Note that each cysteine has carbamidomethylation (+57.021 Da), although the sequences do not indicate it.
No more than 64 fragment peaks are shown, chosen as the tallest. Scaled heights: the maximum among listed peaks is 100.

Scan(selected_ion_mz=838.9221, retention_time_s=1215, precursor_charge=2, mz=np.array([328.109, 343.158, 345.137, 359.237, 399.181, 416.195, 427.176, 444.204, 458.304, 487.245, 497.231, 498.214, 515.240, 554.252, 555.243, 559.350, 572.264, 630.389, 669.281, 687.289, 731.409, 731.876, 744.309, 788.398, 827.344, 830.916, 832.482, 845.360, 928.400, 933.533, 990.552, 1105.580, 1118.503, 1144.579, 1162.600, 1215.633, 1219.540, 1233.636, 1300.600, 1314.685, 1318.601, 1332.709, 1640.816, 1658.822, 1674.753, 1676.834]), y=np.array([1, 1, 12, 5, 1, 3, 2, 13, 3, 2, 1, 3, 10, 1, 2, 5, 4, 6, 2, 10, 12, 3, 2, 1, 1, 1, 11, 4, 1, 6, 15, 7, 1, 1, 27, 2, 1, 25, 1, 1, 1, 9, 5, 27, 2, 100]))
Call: TNEVAGDGTTTATVLAR
Confidence: 99%
Modifications: none; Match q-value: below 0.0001; Protein match: Heat shock protein 60 (PDIGIT_LOCUS6736, A0A9W4UG47); Species: Periconia digitata; Precursor neutral mass: 1675.830 Da
Peak identities:
| m/z | ion |
|---|---|
| 1676.834 | p |
| 1162.600 | y12 |
| 1233.636 | y13 |
| 990.552 | y10 |
| 444.204 | b4 |
| 345.137 | b3 |
| 832.482 | y8 |
| 687.289 | b7 |
| 515.240 | b5 |
| 1332.709 | y14 |
| 1105.580 | y11 |
| 933.533 | y9 |
| 630.389 | y6 |
| 559.350 | y5 |
| 359.237 | y3 |
| 845.360 | b9 |
| 572.264 | b6 |
| 458.304 | y4 |
| 498.214 | b5-NH3 |
| 744.309 | b8 |
| 1215.633 | y13-H2O |
| 487.245 | a5 |
| 669.281 | b7-H2O |
| 427.176 | b4-NH3 |
| 555.243 | b6-NH3 |
| 497.231 | b5-H2O |
| 827.344 | b9-H2O |
| 788.398 | y16++ |
| 1300.600 | b14-H2O |
| 554.252 | b6-H2O |
| 1219.540 | b13 |
| 928.400 | b10-H2O |
| 1314.685 | y14-H2O |
| 343.158 | NEV internal |
| 1118.503 | b12 |
| 1318.601 | b14 |
| 1144.579 | y12-H2O |
| 328.109 | b3-NH3 |

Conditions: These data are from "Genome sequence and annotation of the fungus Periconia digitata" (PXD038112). The sample is from Periconia digitata. The sample: strain: Y3 (CNCM I-4278); material: mycelium. Digest: trypsin. The measurements were made on timsTOF Pro.